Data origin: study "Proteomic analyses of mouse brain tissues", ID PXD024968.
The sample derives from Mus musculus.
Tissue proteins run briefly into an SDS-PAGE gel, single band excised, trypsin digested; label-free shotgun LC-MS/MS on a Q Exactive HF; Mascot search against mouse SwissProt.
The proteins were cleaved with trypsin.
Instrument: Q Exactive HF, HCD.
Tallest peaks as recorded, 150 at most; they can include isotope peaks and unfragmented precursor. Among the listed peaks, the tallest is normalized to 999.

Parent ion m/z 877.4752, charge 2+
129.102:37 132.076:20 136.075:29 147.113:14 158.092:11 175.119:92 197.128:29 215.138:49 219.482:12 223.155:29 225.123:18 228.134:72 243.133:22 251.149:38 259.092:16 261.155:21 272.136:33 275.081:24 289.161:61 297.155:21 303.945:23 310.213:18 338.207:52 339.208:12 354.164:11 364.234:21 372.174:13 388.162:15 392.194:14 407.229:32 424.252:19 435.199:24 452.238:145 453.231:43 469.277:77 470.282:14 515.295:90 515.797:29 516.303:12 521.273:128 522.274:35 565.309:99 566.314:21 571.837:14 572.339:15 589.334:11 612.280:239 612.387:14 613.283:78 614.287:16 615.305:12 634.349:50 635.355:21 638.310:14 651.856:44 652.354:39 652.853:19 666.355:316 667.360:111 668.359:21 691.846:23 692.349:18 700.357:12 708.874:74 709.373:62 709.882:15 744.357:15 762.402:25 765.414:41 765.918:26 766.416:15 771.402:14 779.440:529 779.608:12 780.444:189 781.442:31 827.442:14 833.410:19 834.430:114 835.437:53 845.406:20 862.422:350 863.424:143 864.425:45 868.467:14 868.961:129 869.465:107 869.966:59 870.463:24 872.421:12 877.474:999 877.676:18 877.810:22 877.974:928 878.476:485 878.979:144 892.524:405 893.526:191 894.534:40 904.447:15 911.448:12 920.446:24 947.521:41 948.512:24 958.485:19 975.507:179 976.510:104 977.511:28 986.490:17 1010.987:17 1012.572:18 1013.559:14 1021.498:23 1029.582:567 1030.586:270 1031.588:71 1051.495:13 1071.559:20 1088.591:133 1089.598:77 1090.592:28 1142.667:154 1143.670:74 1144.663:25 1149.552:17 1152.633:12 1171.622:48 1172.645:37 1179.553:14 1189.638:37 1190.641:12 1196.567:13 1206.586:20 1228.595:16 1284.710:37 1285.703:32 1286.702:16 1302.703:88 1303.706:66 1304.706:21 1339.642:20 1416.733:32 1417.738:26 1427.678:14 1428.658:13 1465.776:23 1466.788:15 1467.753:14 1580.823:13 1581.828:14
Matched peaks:
y1 +R	175.12
y2 +N	289.16
y4 +LY	565.31
y5 +T	666.36
y6 +I	779.44
y7 +I	892.52
y8 +H	1029.58
y8++	515.30
y9 +L	1142.67
y9++	571.84
y11 +NC[Carbamidomethyl]	1416.73
y11++	708.87
y12++ +L	765.41
b2 +[Gln->pyro-Glu]-QL	225.12
b3 +L	338.21
b5 +NC[Carbamidomethyl]	612.28
b7 +LH	862.42
b8 +I	975.51
b9 +I	1088.59
b10 +T	1189.64
b12 +LY	1465.78
y1-NH3	158.09
y2-NH3	272.14
y3-NH3	435.20
y11-NH3++	700.36
b8-NH3	958.49
b9-NH3	1071.56
b10-H2O	1171.62
b11-H2O	1284.71
a2	197.13
a3	310.21
a7	834.43
precursor-H2O++	868.47
precursor-NH3++	868.96
precursor++	877.47
int. IT	215.14
int. LH-CO	223.16
int. LN	228.13
int. LH	251.15
int. NC[Carbamidomethyl]	275.08
int. LHI	364.23
int. LNC[Carbamidomethyl]	388.16
immonium Y	136.08
b3 13C	339.21
y8++ 13C	515.80
y8++ 13C2	516.30
y4 13C	566.31
y9++ 13C	572.34
b5 13C	613.28
b5 13C2	614.29
y5 13C	667.36
y5 13C2	668.36
y11++ 13C	709.37
y12++ 13C	765.92
y12++ 13C2	766.42
y6 13C	780.44
y6 13C2	781.44
a7 13C	835.44
b7 13C	863.42
b7 13C2	864.43
precursor-NH3++ 13C	869.47
precursor-NH3++ 13C2	869.97
precursor-NH3++ 13C3	870.46
precursor++ 13C	877.97
precursor++ 13C2	878.48
precursor++ 13C3	878.98
y7 13C	893.53
y7 13C2	894.53
b8 13C	976.51
b8 13C2	977.51
y8 13C	1030.59
y8 13C2	1031.59
b9 13C	1089.60
b9 13C2	1090.59
y9 13C	1143.67
b10 13C	1190.64
b11-H2O 13C	1285.70
b11-H2O 13C2	1286.70
y11 13C	1417.74
b12 13C	1466.79
Best match: [Gln->pyro-Glu]-QLLNC[Carbamidomethyl]LHIITLYNR
Certainty: 0.99
Modifications: cyclisation to pyroglutamate on the N-terminus and carbamidomethylation on C5 | Molecular formula: C79H128N22O21S | Precursor error: +0.8 ppm | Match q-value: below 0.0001 | Precursor neutral mass: 1752.936 Da